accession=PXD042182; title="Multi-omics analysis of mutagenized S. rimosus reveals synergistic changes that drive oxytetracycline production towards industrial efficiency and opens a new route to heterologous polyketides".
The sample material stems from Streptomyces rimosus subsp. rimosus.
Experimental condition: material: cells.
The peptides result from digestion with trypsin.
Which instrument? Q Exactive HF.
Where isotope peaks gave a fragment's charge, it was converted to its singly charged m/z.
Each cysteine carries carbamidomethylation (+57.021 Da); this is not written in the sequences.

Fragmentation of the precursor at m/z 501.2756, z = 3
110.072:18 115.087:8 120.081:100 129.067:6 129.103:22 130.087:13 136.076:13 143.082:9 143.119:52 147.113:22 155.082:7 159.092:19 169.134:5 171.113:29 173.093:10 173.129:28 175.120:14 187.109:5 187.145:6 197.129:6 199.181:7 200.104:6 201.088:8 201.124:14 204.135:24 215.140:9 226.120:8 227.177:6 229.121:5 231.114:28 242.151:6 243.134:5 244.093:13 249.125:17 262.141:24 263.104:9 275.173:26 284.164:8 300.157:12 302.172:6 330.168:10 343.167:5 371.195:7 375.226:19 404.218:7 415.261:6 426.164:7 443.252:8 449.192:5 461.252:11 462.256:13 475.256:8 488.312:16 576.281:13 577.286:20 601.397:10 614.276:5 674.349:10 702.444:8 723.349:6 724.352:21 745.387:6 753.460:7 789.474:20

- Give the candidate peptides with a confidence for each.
  AVEAAGDVSTLLLDK
Confidence: 99%

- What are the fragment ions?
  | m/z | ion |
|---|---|
| 147.113 | y1 |
| 262.141 | y2 |
| 375.226 | y3 |
| 488.312 | y4 |
| 601.397 | y5 |
| 702.444 | y6 |
| 789.474 | y7 |
| 171.113 | b2 |
| 300.157 | b3 |
| 371.195 | b4 |
| 614.276 | b7 |
| 129.103 | y1-H2O |
| 130.087 | y1-NH3 |
| 143.119 | a2 |
| 200.104 | internal AAG |
| 244.093 | internal AGD |
| 284.164 | internal STL-H2O |
| 302.172 | internal STL |

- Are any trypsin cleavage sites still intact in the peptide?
  No site was missed.